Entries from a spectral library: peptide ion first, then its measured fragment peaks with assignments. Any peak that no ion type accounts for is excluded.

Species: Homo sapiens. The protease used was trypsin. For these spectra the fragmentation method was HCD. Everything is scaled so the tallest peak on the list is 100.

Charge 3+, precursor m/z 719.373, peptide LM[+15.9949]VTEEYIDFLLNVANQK
(120.082,100%) "immonium F"
(129.103,21%) "y1-H2O"
(130.087,4%) "y1-NH3"
(136.077,28%) "immonium Y"
(147.114,17%) "y1"
(186.125,7%) "int(NV-CO)"
(201.125,5%) "int(VT)"
(214.121,5%) "int(NV)"
(228.136,19%) "int(LN)"
(229.120,7%) "int(ID)"
(235.109,19%) "int(DF-CO)"
(243.111,17%) "int(NQ)"
(257.162,10%) "y2-H2O"
(258.147,37%) "y2-NH3"
(261.128,18%) "b2"
(263.104,16%) "int(DF)"
(275.173,5%) "y2"
(327.204,5%) "int(LNV)"
(341.219,6%) "int(LLN)"
(360.197,9%) "b3"
(372.192,32%) "y3-NH3"
(376.191,7%) "int(IDF)"
(389.218,98%) "y3"
(392.183,6%) "int(YID)"
(460.254,62%) "y4"
(559.323,18%) "y5"
(655.335,6%) "b6-CH4SO"
(656.341,24%) "y6-NH3"
(673.367,70%) "y6"
(769.421,19%) "y7-NH3"
(786.452,57%) "y7"
(882.398,25%) "b7"
(899.530,10%) "y8"
(977.468,6%) "b8-H2O"
(1110.507,22%) "b9"
Conf.: 0.99

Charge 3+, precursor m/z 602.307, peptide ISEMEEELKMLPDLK
(102.055,16%) "immonium E"
(104.053,10%) "immonium M"
(129.102,52%) "y1-H2O"
(130.086,19%) "y1-NH3"
(147.113,37%) "y1"
(173.128,43%) "a2"
(183.113,11%) "b2-H2O"
(189.088,9%) "int(SE-CO)"
(201.123,36%) "b2"
(213.087,16%) "int(PD)"
(217.081,21%) "int(SE)"
(233.095,7%) "int(EM-CO)"
(242.186,8%) "y2-H2O"
(259.092,7%) "int(EE)"
(260.197,90%) "y2"
(261.092,12%) "int(EM)"
(312.156,12%) "b3-H2O"
(326.171,7%) "int(LPD)"
(348.122,6%) "int(SEM)"
(375.224,6%) "y3"
(472.277,54%) "y4"
(477.165,7%) "int(SEME)"
(519.174,5%) "int(EMEE)"
(608.334,7%) "y10 2+"
(672.858,15%) "y11 2+"
(716.403,16%) "y6"
(738.379,31%) "y12 2+"
(738.876,31%) "y12 2+ isotope"
(793.893,14%) "y13-H2O 2+"
(802.900,37%) "y13 2+"
(837.909,4%) "y14-NH3 2+"
(838.404,7%) "y14-NH3 2+ isotope"
(844.497,17%) "y7"
(846.414,100%) "y14 2+"
(848.334,5%) "b7"
(957.581,11%) "y8"
(1215.673,10%) "y10"
(1220.554,13%) "b10"
(1344.700,6%) "y11"
Conf.: 0.99